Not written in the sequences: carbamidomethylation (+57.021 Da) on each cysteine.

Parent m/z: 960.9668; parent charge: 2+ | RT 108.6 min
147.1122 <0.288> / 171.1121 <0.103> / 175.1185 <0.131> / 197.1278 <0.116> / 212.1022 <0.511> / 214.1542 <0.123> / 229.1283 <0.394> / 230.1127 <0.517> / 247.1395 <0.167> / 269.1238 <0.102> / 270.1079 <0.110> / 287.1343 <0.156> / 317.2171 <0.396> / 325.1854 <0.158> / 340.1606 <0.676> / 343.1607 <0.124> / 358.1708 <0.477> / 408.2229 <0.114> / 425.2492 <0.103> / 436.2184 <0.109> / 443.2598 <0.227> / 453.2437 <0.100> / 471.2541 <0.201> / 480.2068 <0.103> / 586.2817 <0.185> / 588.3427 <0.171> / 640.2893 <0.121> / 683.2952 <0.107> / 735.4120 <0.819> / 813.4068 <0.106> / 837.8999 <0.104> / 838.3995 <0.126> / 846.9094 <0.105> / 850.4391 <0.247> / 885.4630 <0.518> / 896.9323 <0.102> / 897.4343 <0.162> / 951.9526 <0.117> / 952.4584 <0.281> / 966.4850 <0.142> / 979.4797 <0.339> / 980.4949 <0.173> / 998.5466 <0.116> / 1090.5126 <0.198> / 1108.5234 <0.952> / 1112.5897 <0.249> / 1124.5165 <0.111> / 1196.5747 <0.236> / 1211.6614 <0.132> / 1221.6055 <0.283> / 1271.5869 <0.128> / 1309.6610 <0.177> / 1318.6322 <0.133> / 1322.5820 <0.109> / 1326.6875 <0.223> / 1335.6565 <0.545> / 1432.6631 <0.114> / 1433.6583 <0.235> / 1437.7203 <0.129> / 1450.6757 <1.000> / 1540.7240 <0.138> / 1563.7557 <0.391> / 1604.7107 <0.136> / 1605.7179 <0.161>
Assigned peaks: {"147.1122": "y(1)", "317.2171": "y(3)", "588.3427": "y(5)", "735.4120": "y(6)", "850.4391": "y(7)", "979.4797": "y(8)", "1108.5234": "y(9)", "1221.6055": "y(10)", "1335.6565": "y(11)", "1450.6757": "y(12)", "1563.7557": "y(13)", "896.9323": "y(15)++", "230.1127": "b(3)", "358.1708": "b(4)", "471.2541": "b(5)", "586.2817": "b(6)", "813.4068": "b(8)", "1604.7107": "b(14)", "1090.5126": "y(9)-H2O", "1318.6322": "y(11)-NH3", "1432.6631": "y(12)-H2O", "1433.6583": "y(12)-NH3", "837.8999": "y(14)-NH3++", "212.1022": "b(3)-H2O", "340.1606": "b(4)-H2O", "453.2437": "b(5)-H2O", "683.2952": "b(7)-NH3", "443.2598": "a(5)", "951.9526": "precursor-H2O++", "952.4584": "precursor-NH3++", "171.1121": "int(GL)", "269.1238": "int(GTQ-H2O)", "287.1343": "int(GTQ)", "343.1607": "int(IDN)", "838.3995": "y(14)-NH3++ 13C", "897.4343": "y(15)++ 13C", "1605.7179": "b(14) 13C"}
Top candidate: AGTQIDNIEEDFRDGLK [0.99]
PTMs: none
Elemental formula: C81H129N23O31
Theoretical neutral mass: 1919.9225 Da
Mass error: -1.8 ppm
Backbone bonds with an ion: 13 of 16
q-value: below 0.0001
Source protein: Actinin alpha 4 (ACTN4, A0A671WDH0)
Organism: Sparus aurata
Neutral mass: 1919.919 Da
Order not shown by the fragments: A1-G2, R13-D14, G15-L16

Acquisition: The sample is from Sparus aurata. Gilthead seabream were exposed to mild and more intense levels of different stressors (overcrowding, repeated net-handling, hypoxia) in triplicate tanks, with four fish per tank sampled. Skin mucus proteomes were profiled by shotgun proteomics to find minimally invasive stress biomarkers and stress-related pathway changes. Conditions of this sample: material: skin mucus; treatment: hypoxia. Protein cleavage by trypsin. Acquisition was done on Q Exactive.